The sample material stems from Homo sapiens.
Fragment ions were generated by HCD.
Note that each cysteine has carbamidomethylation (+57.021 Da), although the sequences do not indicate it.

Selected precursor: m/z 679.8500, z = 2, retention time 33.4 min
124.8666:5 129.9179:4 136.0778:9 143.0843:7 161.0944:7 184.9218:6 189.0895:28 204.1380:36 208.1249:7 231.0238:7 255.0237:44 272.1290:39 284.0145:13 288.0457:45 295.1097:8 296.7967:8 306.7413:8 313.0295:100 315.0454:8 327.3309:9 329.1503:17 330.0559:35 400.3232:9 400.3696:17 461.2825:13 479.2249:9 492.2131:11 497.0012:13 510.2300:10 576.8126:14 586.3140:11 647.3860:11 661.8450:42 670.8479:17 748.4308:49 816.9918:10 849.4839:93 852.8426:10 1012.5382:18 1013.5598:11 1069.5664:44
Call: STTGYTTSVSGLGK
Estimated confidence: 90%
Mods: none | Molecular formula: C57H95N15O23 | Calculated mass: 1357.6725 Da | Error: +9.5 ppm | Backbone bonds with an ion: 8 of 13 | Source protein: Serine/threonine-protein phosphatase 4 regulatory subunit 4 (PPP4R4, Q6NUP7) | Measured neutral mass: 1357.685 Da | Residues whose order the peaks leave open: S1-T2, S8-V9, S10-L12, G13-K14
Marked peaks: imm(Y) (136.0778), a2 (161.0944), b2 (189.0895), y2 (204.1380), b3-H2O (272.1290), b4-H2O (329.1503), y5 (461.2825), b5-H2O (492.2131), b5 (510.2300), y12-H2O^2 (576.8126), y7 (647.3860), p-H2O^2 (670.8479), y8 (748.4308), y9 (849.4839), y10 (1012.5382), y11 (1069.5664)